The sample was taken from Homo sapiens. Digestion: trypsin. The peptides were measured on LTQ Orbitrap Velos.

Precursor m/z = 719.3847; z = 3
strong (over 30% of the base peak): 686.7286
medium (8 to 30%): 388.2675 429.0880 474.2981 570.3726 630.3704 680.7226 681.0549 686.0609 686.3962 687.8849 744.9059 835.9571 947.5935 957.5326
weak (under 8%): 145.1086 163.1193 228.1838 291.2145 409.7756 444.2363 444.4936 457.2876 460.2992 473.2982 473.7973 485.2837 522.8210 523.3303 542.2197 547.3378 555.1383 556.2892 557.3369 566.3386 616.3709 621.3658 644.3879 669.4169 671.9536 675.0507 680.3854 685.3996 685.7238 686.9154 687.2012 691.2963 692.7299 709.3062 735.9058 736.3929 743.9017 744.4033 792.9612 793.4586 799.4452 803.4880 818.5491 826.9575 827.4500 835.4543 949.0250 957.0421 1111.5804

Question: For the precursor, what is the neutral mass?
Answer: Take the m/z, subtract 1.00728, multiply what remains by 3, and you get 2155.132 Da.

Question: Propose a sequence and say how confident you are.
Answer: [+144.1021]-K[+144.1021]K[+144.1021]EEPSQNDIS[+79.9663]PK[+144.1021]
Assignment confidence: very strong
Next best: none close

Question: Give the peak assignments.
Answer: whole tag at 145.1086, y1 at 291.2145, y2 at 388.2675, b3^2+ at 409.7756, y3-H3PO4 at 457.2876, b4^2+ at 474.2981, b5^2+ at 522.8210, b5^2+ isotope at 523.3303, int PSQND at 542.2197, y9-H3PO4^2+ at 556.2892, b6-H2O^2+ at 557.3369, b6^2+ at 566.3386, y4-H3PO4 at 570.3726, b7-H2O^2+ at 621.3658, b7^2+ at 630.3704, y5-H3PO4 at 685.3996, p-H3PO4^3+ at 686.7286, b9-H2O^2+ at 735.9058, b9-NH3^2+ at 736.3929, b9^2+ at 744.9059, y6-H3PO4 at 799.4452, b3 at 818.5491, b11-H3PO4^2+ at 835.9571, b4 at 947.5935, y9-H3PO4 at 1111.5804